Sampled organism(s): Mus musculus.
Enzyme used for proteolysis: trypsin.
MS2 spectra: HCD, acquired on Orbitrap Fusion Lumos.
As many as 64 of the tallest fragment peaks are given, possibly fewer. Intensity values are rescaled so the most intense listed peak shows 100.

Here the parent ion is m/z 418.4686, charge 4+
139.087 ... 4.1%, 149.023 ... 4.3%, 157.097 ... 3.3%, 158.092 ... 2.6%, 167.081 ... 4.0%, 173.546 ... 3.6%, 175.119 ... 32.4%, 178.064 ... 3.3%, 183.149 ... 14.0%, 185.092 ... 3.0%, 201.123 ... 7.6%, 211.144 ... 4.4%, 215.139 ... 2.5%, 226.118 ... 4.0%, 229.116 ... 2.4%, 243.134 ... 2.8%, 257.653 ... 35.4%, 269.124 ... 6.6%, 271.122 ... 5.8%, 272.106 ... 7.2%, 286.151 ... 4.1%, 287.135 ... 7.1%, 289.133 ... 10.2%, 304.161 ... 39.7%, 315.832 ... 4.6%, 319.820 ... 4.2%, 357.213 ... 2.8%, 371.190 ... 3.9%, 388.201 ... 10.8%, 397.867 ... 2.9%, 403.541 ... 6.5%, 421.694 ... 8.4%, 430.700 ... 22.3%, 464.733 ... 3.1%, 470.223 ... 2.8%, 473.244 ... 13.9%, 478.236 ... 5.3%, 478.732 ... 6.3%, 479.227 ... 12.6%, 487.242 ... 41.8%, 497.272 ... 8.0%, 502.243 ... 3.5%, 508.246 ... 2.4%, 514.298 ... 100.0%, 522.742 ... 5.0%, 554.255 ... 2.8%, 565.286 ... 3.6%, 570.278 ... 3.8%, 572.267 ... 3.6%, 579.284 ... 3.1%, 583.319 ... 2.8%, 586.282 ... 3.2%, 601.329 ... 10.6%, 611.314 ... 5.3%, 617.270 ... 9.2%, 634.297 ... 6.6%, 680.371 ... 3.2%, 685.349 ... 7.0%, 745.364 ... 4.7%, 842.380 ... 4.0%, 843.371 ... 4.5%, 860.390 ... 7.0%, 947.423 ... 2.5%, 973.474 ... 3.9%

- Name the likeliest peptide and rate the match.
  C[+57.0215]KVNN[+0.9840]KDLPSPIER
Probability correct: 90%
Lower-ranked matches: C[+57.0215]KVN[+0.9840]NKDLPSPIER, probability 5%
Same sequence; the site is what is uncertain.

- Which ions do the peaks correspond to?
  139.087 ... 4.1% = ?, 149.023 ... 4.3% = ?, 157.097 ... 3.3% = PS-CO internal, 158.092 ... 2.6% = y1-NH3, 167.081 ... 4.0% = PS-H2O internal, 173.546 ... 3.6% = ?, 175.119 ... 32.4% = y1, 178.064 ... 3.3% = ?, 183.149 ... 14.0% = LP-CO internal, 185.092 ... 3.0% = PS internal, 201.123 ... 7.6% = DL-CO internal, 211.144 ... 4.4% = LP internal, 215.139 ... 2.5% = IE-CO internal, 226.118 ... 4.0% = ?, 229.116 ... 2.4% = DL internal, 243.134 ... 2.8% = IE internal, 257.653 ... 35.4% = y4^2, 269.124 ... 6.6% = ?, 271.122 ... 5.8% = b2-H2O, 272.106 ... 7.2% = b2-NH3, 286.151 ... 4.1% = y2-H2O, 287.135 ... 7.1% = y2-NH3, 289.133 ... 10.2% = b2, 304.161 ... 39.7% = y2, 315.832 ... 4.6% = ?, 319.820 ... 4.2% = ?, 357.213 ... 2.8% = KDL internal, 371.190 ... 3.9% = ?, 388.201 ... 10.8% = b3, 397.867 ... 2.9% = ?, 403.541 ... 6.5% = ?, 421.694 ... 8.4% = b7-H2O^2, 430.700 ... 22.3% = b7^2, 464.733 ... 3.1% = ?, 470.223 ... 2.8% = ?, 473.244 ... 13.9% = ?, 478.236 ... 5.3% = b8-H2O^2, 478.732 ... 6.3% = b8-NH3^2, 479.227 ... 12.6% = ?, 487.242 ... 41.8% = b8^2, 497.272 ... 8.0% = y4-NH3, 502.243 ... 3.5% = b4, 508.246 ... 2.4% = ?, 514.298 ... 100.0% = y4, 522.742 ... 5.0% = ?, 554.255 ... 2.8% = ?, 565.286 ... 3.6% = ?, 570.278 ... 3.8% = b10-H2O^2, 572.267 ... 3.6% = ?, 579.284 ... 3.1% = b10^2, 583.319 ... 2.8% = y5-H2O, 586.282 ... 3.2% = ?, 601.329 ... 10.6% = y5, 611.314 ... 5.3% = ?, 617.270 ... 9.2% = b5, 634.297 ... 6.6% = ?, 680.371 ... 3.2% = y6-H2O, 685.349 ... 7.0% = ?, 745.364 ... 4.7% = b6, 842.380 ... 4.0% = b7-H2O, 843.371 ... 4.5% = b7-NH3, 860.390 ... 7.0% = b7, 947.423 ... 2.5% = ?, 973.474 ... 3.9% = b8